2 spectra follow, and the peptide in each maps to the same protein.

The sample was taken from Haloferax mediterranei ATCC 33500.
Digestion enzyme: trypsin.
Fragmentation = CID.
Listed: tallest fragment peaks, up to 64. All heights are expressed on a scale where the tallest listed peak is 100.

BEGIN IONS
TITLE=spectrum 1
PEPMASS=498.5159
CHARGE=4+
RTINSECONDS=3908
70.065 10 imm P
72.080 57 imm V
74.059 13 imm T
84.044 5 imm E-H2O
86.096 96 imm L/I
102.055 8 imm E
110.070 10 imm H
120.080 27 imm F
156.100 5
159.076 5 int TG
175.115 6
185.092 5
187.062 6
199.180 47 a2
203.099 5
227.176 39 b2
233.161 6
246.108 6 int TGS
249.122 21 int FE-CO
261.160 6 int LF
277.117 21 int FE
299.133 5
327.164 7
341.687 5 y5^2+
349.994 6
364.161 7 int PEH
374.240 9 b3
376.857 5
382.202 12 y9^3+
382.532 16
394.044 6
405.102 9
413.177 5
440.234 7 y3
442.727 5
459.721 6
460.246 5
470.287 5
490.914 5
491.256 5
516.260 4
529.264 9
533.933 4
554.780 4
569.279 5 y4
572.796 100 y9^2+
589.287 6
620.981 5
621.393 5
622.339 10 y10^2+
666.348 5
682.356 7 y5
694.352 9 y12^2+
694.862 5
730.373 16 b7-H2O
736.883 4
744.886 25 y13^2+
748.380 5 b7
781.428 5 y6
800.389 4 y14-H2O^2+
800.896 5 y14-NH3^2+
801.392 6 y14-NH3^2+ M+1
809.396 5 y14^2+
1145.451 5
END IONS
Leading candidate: LLFETGSVPEHVIEQHR
P(correct): 99%

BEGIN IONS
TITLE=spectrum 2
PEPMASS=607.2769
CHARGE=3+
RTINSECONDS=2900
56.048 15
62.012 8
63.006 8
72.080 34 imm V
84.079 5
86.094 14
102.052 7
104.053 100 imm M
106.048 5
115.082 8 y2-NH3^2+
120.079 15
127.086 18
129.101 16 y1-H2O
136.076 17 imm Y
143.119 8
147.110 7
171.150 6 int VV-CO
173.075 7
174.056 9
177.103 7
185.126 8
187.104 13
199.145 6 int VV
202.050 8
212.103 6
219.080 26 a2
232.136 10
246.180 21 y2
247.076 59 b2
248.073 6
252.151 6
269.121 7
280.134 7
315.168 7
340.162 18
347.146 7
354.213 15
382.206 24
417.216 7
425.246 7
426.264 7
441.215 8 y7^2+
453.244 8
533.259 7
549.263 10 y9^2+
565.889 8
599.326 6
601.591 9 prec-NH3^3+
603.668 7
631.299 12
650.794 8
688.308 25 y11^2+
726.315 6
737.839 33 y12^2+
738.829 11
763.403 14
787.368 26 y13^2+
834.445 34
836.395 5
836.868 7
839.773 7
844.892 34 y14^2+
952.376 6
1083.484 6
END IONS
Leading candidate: MDVVDYSEDKYNDVK
P(correct): 99%

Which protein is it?
Elongation factor 1-alpha (tef1A, I3R1H3).

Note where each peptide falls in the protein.
LLFETGSVPEHVIEQHR (26-42), MDVVDYSEDKYNDVK (147-161).

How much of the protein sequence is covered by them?
Covered residues: 32/421 (8%).